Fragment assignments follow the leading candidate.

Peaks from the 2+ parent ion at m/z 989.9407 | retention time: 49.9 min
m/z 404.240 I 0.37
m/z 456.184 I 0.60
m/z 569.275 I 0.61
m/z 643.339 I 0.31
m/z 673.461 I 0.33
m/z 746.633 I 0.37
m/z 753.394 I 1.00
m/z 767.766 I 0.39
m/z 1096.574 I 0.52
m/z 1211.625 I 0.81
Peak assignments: [(456.184, "y(5)+"), (569.275, "y(6)+"), (753.394, "y(8)+"), (1096.574, "y(11)+"), (1211.625, "y(12)+")]
Top hit: DTSGDYEDMLVALLGHGDA (fairly high, 90%)
Mods: none
Calculated mass: 1977.8626 Da
Share of listed intensity explained: 67%
Bonds covered: 5 of 18
Measured neutral mass: 1977.867 Da

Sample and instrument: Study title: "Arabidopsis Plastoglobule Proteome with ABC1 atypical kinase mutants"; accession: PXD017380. The sample was sourced from Arabidopsis thaliana. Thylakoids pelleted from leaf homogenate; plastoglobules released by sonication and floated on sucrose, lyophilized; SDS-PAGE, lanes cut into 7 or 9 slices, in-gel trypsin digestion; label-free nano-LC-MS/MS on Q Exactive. Conditions of this sample: strain: Col-0; time: 2.5 weeks growth; medium: soil, 16 hour photoperiod. The protein sample was treated with trypsin for digestion. MS instrument: Q Exactive.